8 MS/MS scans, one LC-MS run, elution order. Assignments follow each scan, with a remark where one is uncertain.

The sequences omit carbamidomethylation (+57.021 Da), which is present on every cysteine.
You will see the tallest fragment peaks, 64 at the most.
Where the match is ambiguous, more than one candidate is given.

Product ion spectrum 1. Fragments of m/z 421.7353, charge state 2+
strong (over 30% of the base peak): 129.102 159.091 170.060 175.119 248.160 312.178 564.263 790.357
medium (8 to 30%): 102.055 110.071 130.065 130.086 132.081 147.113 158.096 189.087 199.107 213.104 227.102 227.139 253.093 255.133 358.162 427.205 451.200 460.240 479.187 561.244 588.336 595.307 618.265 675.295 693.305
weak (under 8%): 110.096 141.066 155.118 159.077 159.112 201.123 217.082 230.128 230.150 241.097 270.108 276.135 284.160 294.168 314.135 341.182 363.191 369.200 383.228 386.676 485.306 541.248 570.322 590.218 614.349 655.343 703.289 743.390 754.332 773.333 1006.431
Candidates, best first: unassigned
Neutral mass: 841.456 Da

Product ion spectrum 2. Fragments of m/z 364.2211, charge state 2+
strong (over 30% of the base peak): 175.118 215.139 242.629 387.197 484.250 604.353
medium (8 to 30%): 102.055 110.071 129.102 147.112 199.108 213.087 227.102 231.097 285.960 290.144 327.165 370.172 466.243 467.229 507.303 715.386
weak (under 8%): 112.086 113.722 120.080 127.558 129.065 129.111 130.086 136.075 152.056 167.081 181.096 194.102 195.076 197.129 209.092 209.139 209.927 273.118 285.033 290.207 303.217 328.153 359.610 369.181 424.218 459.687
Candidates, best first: unknown
Neutral mass: 726.428 Da

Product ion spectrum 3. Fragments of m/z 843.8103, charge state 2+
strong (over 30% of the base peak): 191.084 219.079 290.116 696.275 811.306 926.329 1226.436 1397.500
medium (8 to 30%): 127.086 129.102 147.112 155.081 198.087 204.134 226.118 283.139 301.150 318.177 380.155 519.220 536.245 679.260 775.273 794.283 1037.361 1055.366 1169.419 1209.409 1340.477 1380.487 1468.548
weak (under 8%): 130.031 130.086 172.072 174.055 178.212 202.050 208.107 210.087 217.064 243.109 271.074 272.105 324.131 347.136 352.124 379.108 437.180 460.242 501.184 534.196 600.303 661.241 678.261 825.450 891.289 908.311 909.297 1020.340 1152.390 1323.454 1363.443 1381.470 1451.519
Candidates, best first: unknown
Neutral mass: 1685.606 Da

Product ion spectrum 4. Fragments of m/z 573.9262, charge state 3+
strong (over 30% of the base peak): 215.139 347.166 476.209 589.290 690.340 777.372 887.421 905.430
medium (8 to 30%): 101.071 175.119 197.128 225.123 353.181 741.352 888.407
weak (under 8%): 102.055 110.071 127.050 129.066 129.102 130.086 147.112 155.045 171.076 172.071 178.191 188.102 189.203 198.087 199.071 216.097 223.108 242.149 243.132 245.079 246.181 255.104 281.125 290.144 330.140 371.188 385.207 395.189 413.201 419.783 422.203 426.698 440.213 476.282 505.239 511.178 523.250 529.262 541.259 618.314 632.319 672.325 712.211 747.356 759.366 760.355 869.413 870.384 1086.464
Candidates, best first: no reliable match
Neutral mass: 1718.757 Da
Part of the spectrum fits: EIQSTLEGDR/2 at m/z 574.28, with 175.119 -> y1, 243.132 -> b2, 290.144 -> y2, 347.166 -> y3, 476.209 -> y4, 589.290 -> y5, 690.340 -> y6, 777.372 -> y7, 905.430 -> y8

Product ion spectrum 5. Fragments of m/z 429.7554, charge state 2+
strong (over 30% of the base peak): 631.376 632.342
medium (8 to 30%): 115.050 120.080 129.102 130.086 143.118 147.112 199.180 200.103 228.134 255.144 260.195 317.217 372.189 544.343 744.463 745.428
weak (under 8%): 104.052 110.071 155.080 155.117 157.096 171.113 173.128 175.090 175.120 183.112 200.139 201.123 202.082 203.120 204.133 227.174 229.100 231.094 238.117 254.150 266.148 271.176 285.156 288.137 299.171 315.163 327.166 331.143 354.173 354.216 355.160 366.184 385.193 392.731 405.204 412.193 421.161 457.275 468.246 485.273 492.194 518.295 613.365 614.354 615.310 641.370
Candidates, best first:
- GGLSNLGIK 85%
Bond coverage: 6 of 8 | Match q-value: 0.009 | Neutral mass: 857.496 Da
Matched peaks: 115.050 -> b2, 129.102 -> y1-H2O, 130.086 -> y1-NH3, 143.118 -> internal-GL-CO, 147.112 -> y1, 171.113 -> internal-GL, 173.128 -> internal-LS-CO, 183.112 -> internal-LS-H2O, 200.139 -> a3, 201.123 -> internal-LS, 202.082 -> internal-SN, 228.134 -> b3, 260.195 -> y2, 285.156 -> internal-NLG, 315.163 -> b4, 317.217 -> y3, 372.189 -> internal-GLSN, 392.731 -> y8-NH3++, 544.343 -> y5, 613.365 -> y6-H2O, 614.354 -> y6-NH3, 631.376 -> y6, 744.463 -> y7

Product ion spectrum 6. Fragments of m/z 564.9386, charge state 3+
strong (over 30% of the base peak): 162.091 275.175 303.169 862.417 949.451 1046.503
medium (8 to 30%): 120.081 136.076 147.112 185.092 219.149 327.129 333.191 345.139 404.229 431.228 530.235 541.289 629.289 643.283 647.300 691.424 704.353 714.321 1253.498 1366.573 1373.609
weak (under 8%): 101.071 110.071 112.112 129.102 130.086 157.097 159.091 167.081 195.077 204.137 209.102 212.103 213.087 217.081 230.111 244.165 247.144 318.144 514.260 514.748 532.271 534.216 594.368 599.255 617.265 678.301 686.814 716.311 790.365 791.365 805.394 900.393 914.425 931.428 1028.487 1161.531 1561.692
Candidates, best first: no peptide assigned
Neutral mass: 1691.794 Da

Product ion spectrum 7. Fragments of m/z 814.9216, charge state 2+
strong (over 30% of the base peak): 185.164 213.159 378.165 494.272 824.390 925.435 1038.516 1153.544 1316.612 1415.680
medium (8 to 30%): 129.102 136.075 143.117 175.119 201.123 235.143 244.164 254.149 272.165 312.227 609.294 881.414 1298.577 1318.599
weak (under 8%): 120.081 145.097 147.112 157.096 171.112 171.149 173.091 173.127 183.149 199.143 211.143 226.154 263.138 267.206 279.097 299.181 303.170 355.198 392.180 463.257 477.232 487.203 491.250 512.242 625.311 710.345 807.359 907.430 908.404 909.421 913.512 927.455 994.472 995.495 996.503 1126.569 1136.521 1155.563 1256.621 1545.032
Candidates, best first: no peptide assigned
Neutral mass: 1627.829 Da

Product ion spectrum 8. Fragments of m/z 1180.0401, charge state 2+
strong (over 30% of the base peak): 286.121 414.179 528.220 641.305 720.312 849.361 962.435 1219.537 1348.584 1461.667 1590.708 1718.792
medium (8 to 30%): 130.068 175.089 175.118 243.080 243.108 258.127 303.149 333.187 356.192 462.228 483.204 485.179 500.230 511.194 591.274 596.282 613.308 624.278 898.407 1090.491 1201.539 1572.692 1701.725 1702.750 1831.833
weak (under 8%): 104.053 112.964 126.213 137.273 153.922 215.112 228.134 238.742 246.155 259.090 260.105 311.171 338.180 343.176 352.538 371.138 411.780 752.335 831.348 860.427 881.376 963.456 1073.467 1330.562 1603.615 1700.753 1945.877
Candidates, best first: not identified
Neutral mass: 2358.066 Da

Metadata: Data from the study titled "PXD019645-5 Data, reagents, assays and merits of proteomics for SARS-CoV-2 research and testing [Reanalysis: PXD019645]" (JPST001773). The digest was prepared with trypsin. Spectra from Orbitrap Fusion Lumos.